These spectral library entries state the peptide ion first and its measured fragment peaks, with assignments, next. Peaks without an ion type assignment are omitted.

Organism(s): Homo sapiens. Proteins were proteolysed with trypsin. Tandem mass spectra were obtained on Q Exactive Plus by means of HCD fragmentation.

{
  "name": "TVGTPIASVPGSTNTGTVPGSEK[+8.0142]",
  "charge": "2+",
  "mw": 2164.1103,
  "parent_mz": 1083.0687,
  "peaks": [[159.077,3.26,"int. GT"],[173.129,7.17,"a2"],[183.149,10.06,"int. PI-CO"],[201.123,12.52,"b2"],[211.144,7.97,"int. PI"],[240.136,2.22,"b3-H2O"],[242.115,1.93,"int. PGS"],[258.146,6.98,"b3"],[282.182,15.62,"int. PIA"],[341.183,4.12,"b4-H2O"],[359.192,8.92,"b4"],[369.214,10.94,"int. GTPI"],[371.205,1.90,"y3"],[468.281,5.24,"int. PIASV"],[507.267,2.25,"y5-H2O"],[525.276,49.19,"y5"],[551.320,6.79,"b6-H2O"],[558.251,2.47,"int. PGSTNT"],[569.330,4.85,"b6"],[622.357,6.54,"b7-H2O"],[624.348,7.31,"y6"],[640.368,2.96,"b7"],[670.343,5.21,"y14^2+"],[709.390,6.86,"b8-H2O"],[725.403,2.29,"y7"],[782.420,4.68,"y8"],[808.458,9.23,"b9-H2O"],[883.470,4.22,"y9"],[997.510,3.00,"y10"],[1098.551,2.67,"y11"],[1099.558,2.93,"y11 13C"],[1185.573,2.68,"y12"],[1242.623,5.02,"y13"],[1321.645,7.40,"y14-H2O"],[1322.634,7.49,"y14-NH3"],[1339.661,100.00,"y14"],[1438.736,7.24,"y15"],[1525.757,12.92,"y16"],[1596.808,8.78,"y17"],[1806.929,10.50,"y19"]]
}
P(correct): 99%